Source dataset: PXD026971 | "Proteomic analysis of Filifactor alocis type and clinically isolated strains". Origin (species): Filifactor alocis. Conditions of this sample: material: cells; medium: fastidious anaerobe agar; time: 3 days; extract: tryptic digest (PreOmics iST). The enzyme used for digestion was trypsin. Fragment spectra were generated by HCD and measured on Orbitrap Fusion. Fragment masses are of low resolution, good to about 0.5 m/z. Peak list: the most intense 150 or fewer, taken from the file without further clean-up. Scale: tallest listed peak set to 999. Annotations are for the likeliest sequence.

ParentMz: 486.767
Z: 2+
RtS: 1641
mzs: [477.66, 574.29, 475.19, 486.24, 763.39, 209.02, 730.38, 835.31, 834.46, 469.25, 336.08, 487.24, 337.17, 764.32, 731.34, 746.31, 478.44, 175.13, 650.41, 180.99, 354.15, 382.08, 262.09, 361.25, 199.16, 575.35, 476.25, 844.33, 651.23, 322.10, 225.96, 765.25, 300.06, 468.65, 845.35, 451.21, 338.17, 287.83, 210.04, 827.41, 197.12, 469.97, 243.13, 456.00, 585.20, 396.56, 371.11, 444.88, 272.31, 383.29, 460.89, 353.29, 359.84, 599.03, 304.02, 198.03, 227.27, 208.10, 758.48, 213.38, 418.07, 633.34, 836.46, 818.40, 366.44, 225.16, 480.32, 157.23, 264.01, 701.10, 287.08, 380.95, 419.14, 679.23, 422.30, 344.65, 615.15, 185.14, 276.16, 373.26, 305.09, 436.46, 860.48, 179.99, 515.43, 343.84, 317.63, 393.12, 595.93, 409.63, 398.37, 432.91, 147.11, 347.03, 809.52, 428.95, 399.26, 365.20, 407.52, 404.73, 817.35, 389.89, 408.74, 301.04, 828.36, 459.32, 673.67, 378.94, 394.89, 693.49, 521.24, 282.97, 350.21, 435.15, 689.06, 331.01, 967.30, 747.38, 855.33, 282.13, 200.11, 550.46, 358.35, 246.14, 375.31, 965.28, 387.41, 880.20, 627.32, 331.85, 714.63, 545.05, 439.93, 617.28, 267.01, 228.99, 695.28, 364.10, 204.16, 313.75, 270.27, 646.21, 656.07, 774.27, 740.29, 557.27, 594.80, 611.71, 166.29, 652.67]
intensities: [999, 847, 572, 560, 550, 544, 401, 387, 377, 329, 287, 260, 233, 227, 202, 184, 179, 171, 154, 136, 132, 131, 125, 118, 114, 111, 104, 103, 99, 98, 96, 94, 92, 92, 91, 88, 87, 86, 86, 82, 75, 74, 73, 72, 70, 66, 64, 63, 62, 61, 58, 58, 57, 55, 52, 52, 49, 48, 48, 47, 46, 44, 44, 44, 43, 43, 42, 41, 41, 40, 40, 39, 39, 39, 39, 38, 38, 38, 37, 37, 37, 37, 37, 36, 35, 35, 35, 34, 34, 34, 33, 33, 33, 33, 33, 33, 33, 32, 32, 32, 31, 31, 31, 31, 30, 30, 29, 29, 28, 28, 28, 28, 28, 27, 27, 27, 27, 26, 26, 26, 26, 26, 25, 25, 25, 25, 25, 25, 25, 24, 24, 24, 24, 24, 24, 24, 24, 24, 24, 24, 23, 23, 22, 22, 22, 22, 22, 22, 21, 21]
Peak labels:
- 175.13: y1
- 225.16: b2-18
- 225.96: b2-17
- 243.13: b2
- 262.09: y2
- 282.13: b3-18
- 287.83: y5^2+
- 300.06: b3
- 361.25: y3
- 382.08: b4-17
- 475.19: y4
- 476.25: y4 13C
- 477.66: p-18^2+
- 557.27: y5-17
- 574.29: y5
- 575.35: y5 13C
- 730.38: y7
- 731.34: y7 13C
- 827.41: y8-17
- 828.36: y8-17 13C
- 844.33: y8
Suggested sequence: QNGVVNVSR (confident)
PTMs: none | Monoisotopic mass: 971.5148 Da | Matched intensity: 33% | Bonds covered: 8 of 8 | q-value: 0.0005 | Species: Filifactor alocis